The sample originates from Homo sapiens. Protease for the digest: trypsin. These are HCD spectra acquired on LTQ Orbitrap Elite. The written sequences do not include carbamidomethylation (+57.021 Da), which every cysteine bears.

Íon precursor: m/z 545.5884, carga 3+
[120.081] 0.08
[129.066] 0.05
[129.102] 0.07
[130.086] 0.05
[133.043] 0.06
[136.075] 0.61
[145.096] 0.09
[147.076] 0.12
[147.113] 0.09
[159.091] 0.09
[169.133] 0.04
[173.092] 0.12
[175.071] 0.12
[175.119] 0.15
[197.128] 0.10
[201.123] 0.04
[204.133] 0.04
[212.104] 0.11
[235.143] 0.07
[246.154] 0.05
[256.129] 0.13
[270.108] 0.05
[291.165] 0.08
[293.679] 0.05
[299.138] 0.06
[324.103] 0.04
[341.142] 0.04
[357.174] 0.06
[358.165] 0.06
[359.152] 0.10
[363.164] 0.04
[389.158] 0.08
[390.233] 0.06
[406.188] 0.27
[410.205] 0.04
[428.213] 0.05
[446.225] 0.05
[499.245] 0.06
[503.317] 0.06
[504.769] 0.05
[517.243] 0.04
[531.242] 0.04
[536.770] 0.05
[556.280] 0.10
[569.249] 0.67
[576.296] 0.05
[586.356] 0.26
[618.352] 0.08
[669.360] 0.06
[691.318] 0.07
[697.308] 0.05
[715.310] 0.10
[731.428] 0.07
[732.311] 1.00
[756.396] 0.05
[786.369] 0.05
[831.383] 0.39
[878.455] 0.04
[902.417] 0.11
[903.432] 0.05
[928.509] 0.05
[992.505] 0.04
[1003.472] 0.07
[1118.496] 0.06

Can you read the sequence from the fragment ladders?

Precursor record: m/z 545.5884 | charge 3+ | neutral mass 1633.743 Da.

y ladder, read from the C-terminal end, beginning with water plus a proton (19.018):
y1 175.119: +156.101 = R
y2 246.154: +71.035 = A
y3 406.188: +160.034 = C(+57.02)
y4 569.249: +163.061 = Y
y5 732.311: +163.062 = Y
y6 831.383: +99.072 = V
y7 902.417: +71.034 = A
y8 1003.472: +101.055 = T
y9 1118.496: +115.024 = D
What remains between the final y ion and the whole peptide (MH+)? 516.25 = a gap that this step does not resolve

b ions in order from the N-terminus, measured from a proton (1.007):
b2 175.071: +174.064 = a gap consistent with S + S
b ion 446.225: +271.154 = a gap that this step does not resolve
b ion 903.432: +457.207 = a gap that this step does not resolve

b 446.225 plus y 1118.496 differs from the neutral mass plus two protons by 71.04 = A

Partial sequence: [174.064 Da][271.154 Da]ADTAVYYCAR.

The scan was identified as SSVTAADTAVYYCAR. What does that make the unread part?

174.064 Da is SS, whose residues add up to 174.064.
271.154 Da is VTA, whose residues add up to 271.153.
Whole peptide: calculated 1633.741 Da, measured 1633.743.

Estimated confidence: 0.99
Labelled peaks:
- 175.12: y1 +R
- 246.15: y2 +A
- 406.19: y3 +C
- 569.25: y4 +Y
- 732.31: y5 +Y
- 831.38: y6 +V
- 902.42: y7 +A
- 1003.47: y8 +T
- 1118.50: y9 +D
- 175.07: b2 +SS
- 446.23: b5 +VTA
- 903.43: b10
- 389.16: y3-NH3
- 256.13: b3-H2O
- 357.17: b4-H2O
- 428.21: b5-H2O
- 499.25: b6-H2O
- 786.37: b9-H2O
- 147.08: a2
- 145.10: TA-CO internal
- 173.09: TA internal
- 201.12: VT internal
- 324.10: YC internal
- 133.04: imm. C(cam)
- 136.08: imm. Y